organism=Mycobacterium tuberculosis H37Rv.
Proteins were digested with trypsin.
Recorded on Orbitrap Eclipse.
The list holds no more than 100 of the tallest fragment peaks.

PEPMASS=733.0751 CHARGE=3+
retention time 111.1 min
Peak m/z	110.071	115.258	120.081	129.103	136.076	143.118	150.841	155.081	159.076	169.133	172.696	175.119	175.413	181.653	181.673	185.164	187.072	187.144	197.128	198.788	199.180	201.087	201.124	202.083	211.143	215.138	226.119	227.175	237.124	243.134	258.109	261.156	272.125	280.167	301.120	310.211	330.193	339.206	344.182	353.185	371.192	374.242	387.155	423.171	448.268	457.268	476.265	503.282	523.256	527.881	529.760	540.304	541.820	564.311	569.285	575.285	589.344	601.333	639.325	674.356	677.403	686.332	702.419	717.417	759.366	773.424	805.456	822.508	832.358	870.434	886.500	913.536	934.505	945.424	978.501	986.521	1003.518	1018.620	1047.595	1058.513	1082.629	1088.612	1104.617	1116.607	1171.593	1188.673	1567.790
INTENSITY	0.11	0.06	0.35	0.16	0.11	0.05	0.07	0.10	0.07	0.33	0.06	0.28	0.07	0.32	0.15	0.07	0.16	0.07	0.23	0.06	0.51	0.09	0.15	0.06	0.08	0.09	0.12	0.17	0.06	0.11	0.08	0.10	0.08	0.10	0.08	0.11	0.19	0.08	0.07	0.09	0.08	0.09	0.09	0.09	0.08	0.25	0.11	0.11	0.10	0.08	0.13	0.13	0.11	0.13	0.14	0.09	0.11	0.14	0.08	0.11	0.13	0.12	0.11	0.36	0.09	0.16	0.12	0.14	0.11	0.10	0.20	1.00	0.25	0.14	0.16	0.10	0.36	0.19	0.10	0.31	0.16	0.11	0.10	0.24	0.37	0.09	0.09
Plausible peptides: {"LIMQYASHNLIPVTLELGGK": "highly likely"}
Precursor error: +2.6 ppm
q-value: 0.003
Organism: Mycobacterium tuberculosis
Precursor neutral mass: 2196.203 Da
Residues the ladder does not order: M3-N9, P12-V13, T14-L15, G18-K20
Peak assignments: 110.071 = imm. H, 129.103 = y1-H2O, 136.076 = imm. Y, 199.180 = a2, 227.175 = b2, 261.156 = y3, 310.211 = internal IPV, 344.182 = internal TLE, 374.242 = y4, 423.171 = internal MQY, 448.268 = y9-H2O++, 457.268 = y9++, 503.282 = y5, 529.760 = b9++, 540.304 = internal PVTLE, 717.417 = y7, 913.536 = y9, 1058.513 = b9, 1171.593 = b10
Another precursor seems to contribute: HGPIALIEDGLPVIVVM(+15.99)PSPK [z=3] - 476.265 = b5, 575.285 = y5, 589.344 = b6, 674.356 = y6, 773.424 = y7, 1003.518 = b10, 1082.629 = y10, 1116.607 = b11